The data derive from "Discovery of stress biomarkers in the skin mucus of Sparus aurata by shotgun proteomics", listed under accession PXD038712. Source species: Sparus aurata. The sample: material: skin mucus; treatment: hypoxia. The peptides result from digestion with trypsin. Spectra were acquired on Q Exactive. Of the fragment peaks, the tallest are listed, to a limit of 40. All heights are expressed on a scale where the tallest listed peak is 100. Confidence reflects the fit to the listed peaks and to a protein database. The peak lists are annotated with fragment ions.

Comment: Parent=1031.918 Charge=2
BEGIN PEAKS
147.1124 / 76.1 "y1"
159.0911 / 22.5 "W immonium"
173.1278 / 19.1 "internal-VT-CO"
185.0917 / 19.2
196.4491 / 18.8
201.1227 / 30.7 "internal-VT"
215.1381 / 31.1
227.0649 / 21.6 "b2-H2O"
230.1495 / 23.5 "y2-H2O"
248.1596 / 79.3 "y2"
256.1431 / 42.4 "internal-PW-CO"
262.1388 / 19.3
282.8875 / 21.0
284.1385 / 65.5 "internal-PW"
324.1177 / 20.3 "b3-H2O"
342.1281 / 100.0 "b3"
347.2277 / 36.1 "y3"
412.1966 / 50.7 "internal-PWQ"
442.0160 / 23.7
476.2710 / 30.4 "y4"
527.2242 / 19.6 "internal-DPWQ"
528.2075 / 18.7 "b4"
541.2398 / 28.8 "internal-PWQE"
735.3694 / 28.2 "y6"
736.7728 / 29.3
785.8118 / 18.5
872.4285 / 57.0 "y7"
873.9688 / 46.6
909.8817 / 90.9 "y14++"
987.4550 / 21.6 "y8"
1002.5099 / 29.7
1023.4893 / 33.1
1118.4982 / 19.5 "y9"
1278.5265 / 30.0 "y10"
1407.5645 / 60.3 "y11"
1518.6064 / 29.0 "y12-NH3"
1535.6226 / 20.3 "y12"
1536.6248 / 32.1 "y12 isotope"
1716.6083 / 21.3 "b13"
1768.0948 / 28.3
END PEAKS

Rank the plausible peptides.
[+42.0106]-SDPWQEC[+57.0215]MDHC[+57.0215]VEVTK
Match confidence: almost certain

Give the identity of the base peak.
At m/z 342.1281 the ion is b3, which denotes the first 3 residues (SDP), charge 1+.

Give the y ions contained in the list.
y1, y2, y3, y4, y6, y7, y8, y9, y10, y11, y12 and y14.